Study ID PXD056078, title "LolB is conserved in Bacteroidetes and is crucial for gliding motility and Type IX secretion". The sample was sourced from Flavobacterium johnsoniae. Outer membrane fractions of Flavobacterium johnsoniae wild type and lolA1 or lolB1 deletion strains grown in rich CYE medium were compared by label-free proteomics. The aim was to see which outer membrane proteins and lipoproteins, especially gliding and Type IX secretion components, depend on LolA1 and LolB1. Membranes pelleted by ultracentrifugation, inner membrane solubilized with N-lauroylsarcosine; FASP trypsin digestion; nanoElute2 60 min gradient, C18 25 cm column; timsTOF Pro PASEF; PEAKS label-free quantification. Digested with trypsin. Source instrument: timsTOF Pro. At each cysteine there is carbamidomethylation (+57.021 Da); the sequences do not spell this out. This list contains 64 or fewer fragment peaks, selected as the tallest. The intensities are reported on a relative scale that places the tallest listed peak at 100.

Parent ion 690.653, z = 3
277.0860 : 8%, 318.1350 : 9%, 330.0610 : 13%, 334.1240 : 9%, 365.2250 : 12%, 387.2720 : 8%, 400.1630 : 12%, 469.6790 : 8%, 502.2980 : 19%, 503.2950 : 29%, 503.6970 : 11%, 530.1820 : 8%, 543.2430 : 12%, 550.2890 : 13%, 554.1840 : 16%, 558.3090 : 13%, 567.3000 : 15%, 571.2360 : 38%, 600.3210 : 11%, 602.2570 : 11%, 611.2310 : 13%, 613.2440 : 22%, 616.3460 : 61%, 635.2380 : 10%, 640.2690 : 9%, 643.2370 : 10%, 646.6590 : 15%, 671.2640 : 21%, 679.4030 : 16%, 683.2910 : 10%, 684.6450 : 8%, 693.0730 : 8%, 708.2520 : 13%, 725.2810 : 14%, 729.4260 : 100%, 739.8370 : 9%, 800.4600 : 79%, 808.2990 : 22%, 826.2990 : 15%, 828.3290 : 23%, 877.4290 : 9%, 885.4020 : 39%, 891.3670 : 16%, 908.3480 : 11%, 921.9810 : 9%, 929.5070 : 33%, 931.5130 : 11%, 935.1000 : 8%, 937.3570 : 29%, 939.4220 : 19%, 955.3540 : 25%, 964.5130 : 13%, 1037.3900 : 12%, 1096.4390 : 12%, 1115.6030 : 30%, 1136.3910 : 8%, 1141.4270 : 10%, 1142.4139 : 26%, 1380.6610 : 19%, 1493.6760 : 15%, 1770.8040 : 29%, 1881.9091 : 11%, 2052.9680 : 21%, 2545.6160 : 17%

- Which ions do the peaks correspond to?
  y3 +VLR	387.2720
y4 +D	502.2980
y5 +N	616.3460
y6 +L	729.4260
y7 +A	800.4600
y8 +E	929.5070
y9 +W	1115.6030
b2 +M(+15.99)W	334.1240
b4 +NY	611.2310
b5 +N	725.2810
b7 +TE	955.3540
b8 +W	1141.4270
b5-NH3	708.2520
b6-H2O	808.2990
b7-CH4SO	891.3670
b7-H2O	937.3570
prec-H2O³⁺	684.6450

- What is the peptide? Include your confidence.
    M(+15.99)WNYNTEWEALNDVLR	secure

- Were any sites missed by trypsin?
  It has none.

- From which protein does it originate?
  Leucine dehydrogenase (SAMN05444388_10660, A0A1M5PV76), residues 84 to 99 (shared; other genes: 1).

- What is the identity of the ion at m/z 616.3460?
  The ion at m/z 616.3460 is y5, corresponding to the last 5 residues (NDVLR), charge 1+.